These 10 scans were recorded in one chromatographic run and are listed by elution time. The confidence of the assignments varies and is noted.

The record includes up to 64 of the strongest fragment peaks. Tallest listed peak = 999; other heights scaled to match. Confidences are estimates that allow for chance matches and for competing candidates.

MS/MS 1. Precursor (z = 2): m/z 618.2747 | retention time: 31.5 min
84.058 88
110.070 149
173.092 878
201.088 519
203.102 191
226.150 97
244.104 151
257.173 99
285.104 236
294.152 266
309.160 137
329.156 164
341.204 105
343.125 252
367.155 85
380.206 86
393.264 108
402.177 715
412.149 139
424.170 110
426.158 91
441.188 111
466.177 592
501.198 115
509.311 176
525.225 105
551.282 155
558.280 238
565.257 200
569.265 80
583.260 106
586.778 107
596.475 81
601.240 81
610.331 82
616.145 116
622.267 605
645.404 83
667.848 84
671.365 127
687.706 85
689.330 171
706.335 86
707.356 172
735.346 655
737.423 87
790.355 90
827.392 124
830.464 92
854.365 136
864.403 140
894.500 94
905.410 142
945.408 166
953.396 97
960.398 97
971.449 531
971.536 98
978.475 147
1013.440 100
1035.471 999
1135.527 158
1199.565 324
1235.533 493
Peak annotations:
y(3): 466.177
y(4): 565.257
y(5): 622.267
y(6): 735.346
y(7): 864.403
y(10): 1035.471
b(2): 201.088
b(6): 501.198
y(3)-CH4SO: 402.177
a(2): 173.092
immonium H: 110.070
Possible sequences: {"AEGGGELGVHM(ox)Y": 0.90}

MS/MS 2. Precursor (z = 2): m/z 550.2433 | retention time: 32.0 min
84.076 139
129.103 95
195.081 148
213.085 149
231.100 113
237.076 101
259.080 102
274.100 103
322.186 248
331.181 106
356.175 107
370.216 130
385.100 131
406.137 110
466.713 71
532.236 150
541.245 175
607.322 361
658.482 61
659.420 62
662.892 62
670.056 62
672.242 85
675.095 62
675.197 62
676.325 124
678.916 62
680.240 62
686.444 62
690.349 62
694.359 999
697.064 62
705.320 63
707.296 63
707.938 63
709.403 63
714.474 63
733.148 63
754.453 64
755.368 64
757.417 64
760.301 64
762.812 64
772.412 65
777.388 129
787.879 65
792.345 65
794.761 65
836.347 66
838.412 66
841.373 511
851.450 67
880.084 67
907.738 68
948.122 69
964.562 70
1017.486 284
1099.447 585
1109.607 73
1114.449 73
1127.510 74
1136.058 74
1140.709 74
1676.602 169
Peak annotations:
y(2): 322.186
y(5): 607.322
y(6): 694.359
y(7): 841.373
y(7)-CH4SO: 777.388
a(2): 231.100
prec-H2O(2+): 541.245
Possible sequences: {"EEM(ox)SGEVRF": 0.99}

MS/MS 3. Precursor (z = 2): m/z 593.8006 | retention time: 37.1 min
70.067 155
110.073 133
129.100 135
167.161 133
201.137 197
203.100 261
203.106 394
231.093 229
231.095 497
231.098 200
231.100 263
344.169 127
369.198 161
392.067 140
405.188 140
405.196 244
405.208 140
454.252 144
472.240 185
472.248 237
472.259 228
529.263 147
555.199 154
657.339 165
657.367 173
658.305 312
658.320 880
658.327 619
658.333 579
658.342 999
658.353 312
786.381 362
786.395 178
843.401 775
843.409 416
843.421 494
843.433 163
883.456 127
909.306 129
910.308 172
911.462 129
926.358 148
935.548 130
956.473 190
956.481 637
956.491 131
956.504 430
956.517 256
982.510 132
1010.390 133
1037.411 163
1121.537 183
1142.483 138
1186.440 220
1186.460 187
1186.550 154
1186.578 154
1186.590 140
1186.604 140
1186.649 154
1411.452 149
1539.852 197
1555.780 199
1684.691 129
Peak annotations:
y(5): 658.333
y(6): 786.395
y(7): 843.409
y(8): 956.491
b(2): 231.098
b(5): 529.263
b(9): 982.510
y(2)-NH3: 344.169
a(2): 203.100
prec: 1186.590
immonium P: 70.067
Possible sequences: {"TELGQPAERW": 0.90}

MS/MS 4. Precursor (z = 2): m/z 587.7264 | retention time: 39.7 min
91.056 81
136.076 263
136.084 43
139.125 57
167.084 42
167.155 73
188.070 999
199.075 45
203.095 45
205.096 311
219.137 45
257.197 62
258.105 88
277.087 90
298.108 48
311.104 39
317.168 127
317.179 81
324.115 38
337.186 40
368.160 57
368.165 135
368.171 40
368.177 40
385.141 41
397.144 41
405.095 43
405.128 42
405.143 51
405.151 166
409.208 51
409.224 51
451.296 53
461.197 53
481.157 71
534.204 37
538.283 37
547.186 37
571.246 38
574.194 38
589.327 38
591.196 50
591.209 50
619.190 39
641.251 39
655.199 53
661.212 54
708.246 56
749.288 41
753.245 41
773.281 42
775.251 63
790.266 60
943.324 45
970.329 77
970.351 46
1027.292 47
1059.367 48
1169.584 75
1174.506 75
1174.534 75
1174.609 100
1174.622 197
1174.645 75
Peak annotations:
y(1): 205.096
y(2): 368.160
y(5): 641.251
b(2): 277.087
b(3): 405.143
b(5): 591.209
b(8): 970.351
b(6)-NH3: 661.212
b(7)-NH3: 790.266
immonium Y: 136.076
Possible sequences: {"M(ox)EQEGSEYW": 0.99}

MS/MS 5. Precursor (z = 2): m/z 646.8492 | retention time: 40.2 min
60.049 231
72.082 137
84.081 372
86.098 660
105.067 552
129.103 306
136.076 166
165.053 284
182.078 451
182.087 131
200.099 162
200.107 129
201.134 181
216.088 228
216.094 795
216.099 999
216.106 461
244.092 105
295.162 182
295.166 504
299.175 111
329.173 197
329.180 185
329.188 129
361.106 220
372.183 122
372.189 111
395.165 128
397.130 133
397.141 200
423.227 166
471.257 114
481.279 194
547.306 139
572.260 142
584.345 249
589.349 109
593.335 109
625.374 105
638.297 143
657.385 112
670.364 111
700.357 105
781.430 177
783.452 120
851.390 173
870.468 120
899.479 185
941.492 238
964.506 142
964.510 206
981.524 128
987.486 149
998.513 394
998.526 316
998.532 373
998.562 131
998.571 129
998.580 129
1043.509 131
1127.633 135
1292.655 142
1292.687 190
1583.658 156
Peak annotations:
y(1): 182.078
y(2): 295.166
y(3): 423.227
y(5): 593.335
y(8): 964.510
b(2): 216.099
b(3): 329.180
b(5): 572.260
b(6): 700.357
b(8): 870.468
b(9): 998.526
b(7)-H2O: 781.430
b(10)-H2O(2+): 547.306
prec: 1292.687
internal-NEK: 372.189
internal-NEKV: 471.257
immonium V: 72.082
immonium K-NH3: 84.081
immonium L/I: 86.098
immonium Y: 136.076
Possible sequences: {"SQLNEKVAQLY": 0.99}

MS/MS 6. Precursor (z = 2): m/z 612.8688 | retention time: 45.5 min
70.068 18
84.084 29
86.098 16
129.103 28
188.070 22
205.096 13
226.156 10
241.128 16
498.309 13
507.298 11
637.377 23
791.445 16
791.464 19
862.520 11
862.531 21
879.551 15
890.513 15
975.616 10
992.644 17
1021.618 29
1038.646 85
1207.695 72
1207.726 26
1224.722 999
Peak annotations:
y(1): 205.096
b(4): 498.309
b(5)-NH3: 637.377
b(7)-NH3: 791.445
b(8)-NH3: 890.513
prec: 1224.722
immonium P: 70.068
immonium L/I: 86.098
Possible sequences: {"REVLRPGVLW": 0.60}

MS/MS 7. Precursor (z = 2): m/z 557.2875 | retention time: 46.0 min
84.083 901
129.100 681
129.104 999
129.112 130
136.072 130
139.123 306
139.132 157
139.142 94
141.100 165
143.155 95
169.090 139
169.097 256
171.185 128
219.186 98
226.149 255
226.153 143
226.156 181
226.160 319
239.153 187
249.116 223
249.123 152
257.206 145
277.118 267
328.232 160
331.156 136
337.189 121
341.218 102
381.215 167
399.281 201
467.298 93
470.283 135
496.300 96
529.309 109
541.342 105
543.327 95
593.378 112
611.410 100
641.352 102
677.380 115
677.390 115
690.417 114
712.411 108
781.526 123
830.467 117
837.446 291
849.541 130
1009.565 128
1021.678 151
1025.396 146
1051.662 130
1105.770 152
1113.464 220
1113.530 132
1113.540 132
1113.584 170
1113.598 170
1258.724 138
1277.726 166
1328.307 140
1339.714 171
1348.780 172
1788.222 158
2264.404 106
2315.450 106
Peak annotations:
y(3): 381.215
y(6): 690.417
y(7): 837.446
b(2): 277.118
a(2): 249.123
Possible sequences: {"FEM(ox)PVLKSF": 0.90}

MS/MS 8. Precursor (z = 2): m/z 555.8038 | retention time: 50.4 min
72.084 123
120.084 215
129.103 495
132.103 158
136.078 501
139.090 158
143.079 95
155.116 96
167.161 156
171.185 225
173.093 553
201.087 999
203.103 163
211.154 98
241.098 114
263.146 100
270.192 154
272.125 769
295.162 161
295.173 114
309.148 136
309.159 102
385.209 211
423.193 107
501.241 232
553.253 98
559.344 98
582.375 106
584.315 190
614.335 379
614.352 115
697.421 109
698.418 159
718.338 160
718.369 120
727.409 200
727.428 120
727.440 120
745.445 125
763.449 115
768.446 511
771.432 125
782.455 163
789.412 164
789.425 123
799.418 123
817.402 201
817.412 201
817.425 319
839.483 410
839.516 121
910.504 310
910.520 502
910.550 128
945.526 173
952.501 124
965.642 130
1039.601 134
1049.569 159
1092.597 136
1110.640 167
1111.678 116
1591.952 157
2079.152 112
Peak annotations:
y(4): 584.315
y(6): 768.446
y(7): 839.483
y(8): 910.520
b(2): 201.087
b(3): 272.125
b(8): 782.455
b(9): 945.526
a(2): 173.093
immonium F: 120.084
immonium Y: 136.078
Possible sequences: {"AEAAALRVYF": 0.99}

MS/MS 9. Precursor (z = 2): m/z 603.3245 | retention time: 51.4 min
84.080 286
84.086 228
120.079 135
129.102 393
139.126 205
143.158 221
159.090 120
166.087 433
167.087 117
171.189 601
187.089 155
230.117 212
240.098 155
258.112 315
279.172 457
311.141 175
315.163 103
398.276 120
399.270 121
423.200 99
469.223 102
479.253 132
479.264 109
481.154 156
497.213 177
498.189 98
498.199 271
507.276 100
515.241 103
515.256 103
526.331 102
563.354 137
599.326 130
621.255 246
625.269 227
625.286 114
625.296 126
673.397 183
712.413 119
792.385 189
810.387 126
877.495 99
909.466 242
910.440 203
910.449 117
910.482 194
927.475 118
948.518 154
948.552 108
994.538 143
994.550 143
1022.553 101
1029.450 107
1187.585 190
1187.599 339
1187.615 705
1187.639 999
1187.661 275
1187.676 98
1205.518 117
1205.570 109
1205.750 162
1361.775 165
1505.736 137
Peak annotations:
y(1): 166.087
y(2): 279.172
y(5): 563.354
y(7): 877.495
y(8): 948.518
b(2): 258.112
b(8): 927.475
b(2)-H2O: 240.098
b(3)-H2O: 311.141
b(4)-H2O: 497.213
b(4)-NH3: 498.199
b(5)-H2O: 625.269
b(7)-H2O: 810.387
b(8)-H2O: 909.466
b(8)-NH3: 910.440
b(9)-H2O: 1022.553
a(2): 230.117
internal-KGVL: 398.276
immonium K-NH3: 84.080
immonium F: 120.079
immonium W: 159.090
Possible sequences: {"QEAWQKGVLF": 0.99}

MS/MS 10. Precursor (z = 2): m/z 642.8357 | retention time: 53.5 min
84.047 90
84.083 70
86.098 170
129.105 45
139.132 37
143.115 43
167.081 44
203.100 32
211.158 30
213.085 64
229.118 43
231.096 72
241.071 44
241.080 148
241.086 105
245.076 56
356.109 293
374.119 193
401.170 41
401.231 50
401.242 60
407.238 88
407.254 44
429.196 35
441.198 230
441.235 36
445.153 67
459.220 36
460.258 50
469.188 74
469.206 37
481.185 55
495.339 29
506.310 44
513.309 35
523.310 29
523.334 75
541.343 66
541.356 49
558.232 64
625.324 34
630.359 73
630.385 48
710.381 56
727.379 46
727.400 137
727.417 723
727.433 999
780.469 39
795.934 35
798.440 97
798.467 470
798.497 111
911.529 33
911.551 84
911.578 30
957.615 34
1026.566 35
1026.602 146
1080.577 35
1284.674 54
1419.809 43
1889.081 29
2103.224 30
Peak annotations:
y(3): 460.258
y(6): 727.417
y(7): 798.467
y(8): 911.551
y(9): 1026.566
b(3): 374.119
b(5): 558.232
b(10): 1080.577
b(2)-H2O: 241.080
b(3)-H2O: 356.109
b(4)-H2O: 469.188
a(2): 231.096
internal-EDIA: 429.196
internal-PGLRV: 523.334
immonium L/I: 86.098
Possible sequences: {"EEDIAPGLRVW": 0.99}

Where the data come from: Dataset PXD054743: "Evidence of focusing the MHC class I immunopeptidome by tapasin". Biological source: Homo sapiens. Experimental condition: strain: LCL 721.220; material: B-lymphoblast cell line; genotype: HLA-B*44:02 with tapasin; extract: MHC class I immunoaffinity purified peptides, acid eluted; fraction: 5. A protease was not used on the sample before the peptides were measured. The data come from TripleTOF 5600.